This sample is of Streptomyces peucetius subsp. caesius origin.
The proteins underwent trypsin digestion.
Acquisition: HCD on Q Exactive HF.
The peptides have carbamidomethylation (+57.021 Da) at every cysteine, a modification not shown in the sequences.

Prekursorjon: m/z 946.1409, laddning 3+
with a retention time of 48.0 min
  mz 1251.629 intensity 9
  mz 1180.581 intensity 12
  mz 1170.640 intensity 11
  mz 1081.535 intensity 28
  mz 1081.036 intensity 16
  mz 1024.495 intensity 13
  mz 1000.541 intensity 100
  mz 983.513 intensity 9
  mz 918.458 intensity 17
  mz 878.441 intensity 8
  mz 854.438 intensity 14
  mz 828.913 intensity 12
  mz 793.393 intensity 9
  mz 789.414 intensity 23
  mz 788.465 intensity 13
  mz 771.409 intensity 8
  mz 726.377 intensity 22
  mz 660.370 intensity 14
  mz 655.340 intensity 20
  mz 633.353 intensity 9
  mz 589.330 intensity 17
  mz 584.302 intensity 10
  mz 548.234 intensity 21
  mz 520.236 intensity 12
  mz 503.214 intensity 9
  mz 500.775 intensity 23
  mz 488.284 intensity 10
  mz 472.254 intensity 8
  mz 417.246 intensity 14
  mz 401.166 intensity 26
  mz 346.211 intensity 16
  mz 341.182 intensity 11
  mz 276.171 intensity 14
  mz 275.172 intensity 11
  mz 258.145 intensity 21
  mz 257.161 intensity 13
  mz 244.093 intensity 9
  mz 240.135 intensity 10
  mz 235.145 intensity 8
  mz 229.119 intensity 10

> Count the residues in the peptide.
Residue count: 27.

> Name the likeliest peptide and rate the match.
GDLDFKLEYVAGDDQGLPDKATAAAQK
Match probability: 99%

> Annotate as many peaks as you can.
275.172 -> y2, 346.211 -> y3, 417.246 -> y4, 488.284 -> y5, 589.330 -> y6, 660.370 -> y7, 788.465 -> y8, 1000.541 -> y10, 500.775 -> y10(2+), 1170.640 -> y12, 793.393 -> y16(2+), 828.913 -> y17(2+), 878.441 -> y18(2+), 1024.495 -> y20(2+), 1081.036 -> y21(2+), 401.166 -> b4, 548.234 -> b5, 789.414 -> b7, 918.458 -> b8, 1081.535 -> b9, 1180.581 -> b10, 1251.629 -> b11, 257.161 -> y2-18, 983.513 -> y10-17, 771.409 -> b7-18, 258.145 -> a3, 520.236 -> a5, 229.119 -> internal-DL, 244.093 -> internal-DQ, 276.171 -> internal-FK, 341.182 -> internal-PDK, 584.302 -> internal-PDKATA

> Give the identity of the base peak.
Peak at m/z 1000.541, assigned y10: the last 10 residues (PDKATAAAQK), charge 1+.

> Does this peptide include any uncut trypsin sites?
2, C-terminal to K6 and K20.

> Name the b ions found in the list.
b4, b5, b7, b8, b9, b10 and b11.